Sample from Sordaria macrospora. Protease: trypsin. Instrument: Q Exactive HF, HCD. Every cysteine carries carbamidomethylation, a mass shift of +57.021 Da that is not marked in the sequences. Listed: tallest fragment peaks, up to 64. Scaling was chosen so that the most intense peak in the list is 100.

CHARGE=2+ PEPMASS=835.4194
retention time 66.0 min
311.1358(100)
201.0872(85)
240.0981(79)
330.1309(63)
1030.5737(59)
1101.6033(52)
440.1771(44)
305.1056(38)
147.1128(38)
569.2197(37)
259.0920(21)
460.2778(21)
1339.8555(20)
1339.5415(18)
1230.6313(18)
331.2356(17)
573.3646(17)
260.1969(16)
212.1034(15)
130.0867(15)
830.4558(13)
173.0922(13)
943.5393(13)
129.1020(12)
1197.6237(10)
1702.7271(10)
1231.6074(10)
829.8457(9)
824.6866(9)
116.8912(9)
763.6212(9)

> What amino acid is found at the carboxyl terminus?
Lysine, symbol K.

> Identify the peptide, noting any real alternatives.
(pyro)-QQAEEASLEQLEALK [very high, 99%]

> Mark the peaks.
b3+	311.1358
AE internal	201.0872
b2+	240.0981
AEE internal	330.1309
y9+	1030.5737
y10+	1101.6033
b4+	440.1771
y1+	147.1128
b5+	569.2197
EE internal	259.0920
y4+	460.2778
y3+	331.2356
y5+	573.3646
y2+	260.1969
a2+	212.1034
y1-NH3+	130.0867
y7+	830.4558
AE-CO internal	173.0922
y8+	943.5393
y1-H2O+	129.1020

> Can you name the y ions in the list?
y1, y2, y3, y4, y5, y7, y8, y9 and y10.